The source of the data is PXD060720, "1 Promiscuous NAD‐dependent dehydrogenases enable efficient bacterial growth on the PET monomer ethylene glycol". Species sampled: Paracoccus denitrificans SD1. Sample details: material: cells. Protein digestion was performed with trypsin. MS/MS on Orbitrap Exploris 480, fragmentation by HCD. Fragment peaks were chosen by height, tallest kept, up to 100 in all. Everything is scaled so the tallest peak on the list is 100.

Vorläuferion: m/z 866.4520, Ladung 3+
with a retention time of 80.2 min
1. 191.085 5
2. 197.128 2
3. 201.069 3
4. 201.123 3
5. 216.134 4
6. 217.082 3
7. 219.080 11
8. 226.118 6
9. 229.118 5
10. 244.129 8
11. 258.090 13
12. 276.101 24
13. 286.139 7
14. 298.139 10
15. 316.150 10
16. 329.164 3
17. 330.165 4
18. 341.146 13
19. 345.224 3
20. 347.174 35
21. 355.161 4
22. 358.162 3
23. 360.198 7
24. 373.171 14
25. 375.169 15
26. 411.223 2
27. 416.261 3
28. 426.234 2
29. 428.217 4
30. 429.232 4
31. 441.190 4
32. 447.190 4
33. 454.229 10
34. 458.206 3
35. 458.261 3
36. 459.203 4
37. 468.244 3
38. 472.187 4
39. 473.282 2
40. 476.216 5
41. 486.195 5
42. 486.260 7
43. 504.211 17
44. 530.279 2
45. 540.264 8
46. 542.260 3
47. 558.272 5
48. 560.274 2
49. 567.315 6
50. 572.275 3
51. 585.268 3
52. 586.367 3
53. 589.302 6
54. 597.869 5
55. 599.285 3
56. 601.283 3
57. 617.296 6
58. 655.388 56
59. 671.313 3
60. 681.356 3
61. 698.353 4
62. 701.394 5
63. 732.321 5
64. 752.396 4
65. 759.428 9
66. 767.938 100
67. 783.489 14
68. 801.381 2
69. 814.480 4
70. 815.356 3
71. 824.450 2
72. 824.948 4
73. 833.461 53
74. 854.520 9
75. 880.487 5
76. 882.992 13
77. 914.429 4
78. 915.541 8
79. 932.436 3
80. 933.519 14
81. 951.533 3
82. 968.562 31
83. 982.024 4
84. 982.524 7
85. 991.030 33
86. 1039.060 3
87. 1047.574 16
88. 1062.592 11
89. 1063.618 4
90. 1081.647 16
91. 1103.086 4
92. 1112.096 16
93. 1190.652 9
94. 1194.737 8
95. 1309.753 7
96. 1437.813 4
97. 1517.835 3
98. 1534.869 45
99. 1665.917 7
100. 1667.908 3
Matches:
#1 MSGVEIDTVMPQDLINAKPAAAAVR - 0.99
PTMs: none; Theoretical neutral mass: 2596.3353 Da; Mass error: -0.4 ppm; Matched intensity: 83%; Cleavages seen: 19 of 24; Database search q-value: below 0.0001; From protein: DNA-directed RNA polymerase subunit beta (rpoB, A1B015); Protein positions: 503-527
Fragment annotation: 345.224 [y3] | 416.261 [y4] | 655.388 [y7] | 783.489 [y8] | 854.520 [y9] | 968.562 [y10] | 1081.647 [y11] | 1194.737 [y12] | 597.869 [y12++] | 1309.753 [y13] | 1437.813 [y14] | 1534.869 [y15] | 767.938 [y15++] | 1665.917 [y16] | 833.461 [y16++] | 882.992 [y17++] | 933.519 [y18++] | 991.030 [y19++] | 1047.574 [y20++] | 1112.096 [y21++] | 219.080 [b2] | 276.101 [b3] | 375.169 [b4] | 504.211 [b5] | 617.296 [b6] | 732.321 [b7] | 932.436 [b9] | 951.533 [y10-NH3] | 1517.835 [y15-NH3] | 759.428 [y15-NH3++] | 824.450 [y16-H2O++] | 824.948 [y16-NH3++] | 982.024 [y19-H2O++] | 982.524 [y19-NH3++] | 1039.060 [y20-NH3++] | 1103.086 [y21-H2O++] | 201.069 [b2-H2O] | 258.090 [b3-H2O] | 599.285 [b6-H2O] | 815.356 [b8-H2O] | 914.429 [b9-H2O] | 191.085 [a2] | 347.174 [a4] | 476.216 [a5] | 589.302 [a6] | 201.123 [internal TV] | 217.082 [internal DT] | 226.118 [internal PQ] | 229.118 [internal VE] | 244.129 [internal SGV] | 286.139 [internal GVE] | 298.139 [internal DTV-H2O] | 316.150 [internal DTV] | 330.165 [internal IDT] | 341.146 [internal PQD] | 358.162 [internal EID] | 373.171 [internal SGVE] | 429.232 [internal IDTV] | 447.190 [internal DTVM] | 454.229 [internal PQDL] | 472.187 [internal MPQD] | 567.315 [internal PQDLI] | 681.356 [internal PQDLIN]
Looks chimeric with: AVENQQFTLDLLGGAR/2 at m/z 866.45, with 360.198 [y4] | 473.282 [y5] | 542.260 [b5] | 586.367 [y6] | 701.394 [y7] | 814.480 [y8] | 1062.592 [y10] | 1190.652 [y11]